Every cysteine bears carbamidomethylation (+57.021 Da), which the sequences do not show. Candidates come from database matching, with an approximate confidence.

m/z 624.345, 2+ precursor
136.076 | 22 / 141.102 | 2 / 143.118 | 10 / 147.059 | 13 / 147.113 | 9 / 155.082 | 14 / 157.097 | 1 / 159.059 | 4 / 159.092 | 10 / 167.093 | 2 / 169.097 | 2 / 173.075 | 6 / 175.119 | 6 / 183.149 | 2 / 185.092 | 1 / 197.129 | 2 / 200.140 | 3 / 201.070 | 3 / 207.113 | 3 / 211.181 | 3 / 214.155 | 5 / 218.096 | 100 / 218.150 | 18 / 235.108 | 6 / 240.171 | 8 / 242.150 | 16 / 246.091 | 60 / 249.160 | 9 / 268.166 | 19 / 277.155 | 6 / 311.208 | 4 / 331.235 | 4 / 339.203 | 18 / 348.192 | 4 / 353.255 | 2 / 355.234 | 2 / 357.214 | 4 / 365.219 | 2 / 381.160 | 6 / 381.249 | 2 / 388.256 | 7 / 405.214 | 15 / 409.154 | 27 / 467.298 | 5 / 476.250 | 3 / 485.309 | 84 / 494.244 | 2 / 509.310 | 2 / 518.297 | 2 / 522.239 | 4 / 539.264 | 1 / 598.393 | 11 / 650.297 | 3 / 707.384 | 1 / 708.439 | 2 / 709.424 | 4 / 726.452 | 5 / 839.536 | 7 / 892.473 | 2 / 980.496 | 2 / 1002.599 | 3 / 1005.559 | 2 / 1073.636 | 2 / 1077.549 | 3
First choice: [Carbamyl]-MAYLQIPGIAK (prob. 99%)
Mods: carbamylation on the N-terminus
Protein match: Calcium-activated chloride channel regulator 1 (CLCA1, A8K7I4)
Protein's organism: Homo sapiens
Peak identities:
y1: 147.113
y2: 218.150
y3: 331.235
y4: 388.256
y5: 485.309
y6: 598.393
y7: 726.452
y8: 839.536
y9: 1002.599
y10: 1073.636
b2: 246.091
b3: 409.154
b4: 522.239
b5: 650.297
y2-18: 200.140
y7-17: 709.424
a1: 147.059
a2: 218.096
a3: 381.160
a4: 494.244
int PG: 155.082
int AY-28: 207.113
int LQ-28: 214.155
int AY: 235.108
int LQ: 242.150
int YL-28: 249.160
int IPG: 268.166
int YL: 277.155
int QIP: 339.203
int AYL: 348.192
int LQI: 355.234
int IPGI: 381.249
int YLQ: 405.214
int AYLQ: 476.250
int YLQI: 518.297
Imm-Y: 136.076

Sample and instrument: This sample is of Homo sapiens origin. Sample conditions: clinical group: histologically normal; time: fetal; material: gut; extract: SDS-PAGE gel protein fractionation; method: gel fractionation, LTQ Orbitrap Velos; fraction: 09. Digested with trypsin. Note that fragmentation was by HCD.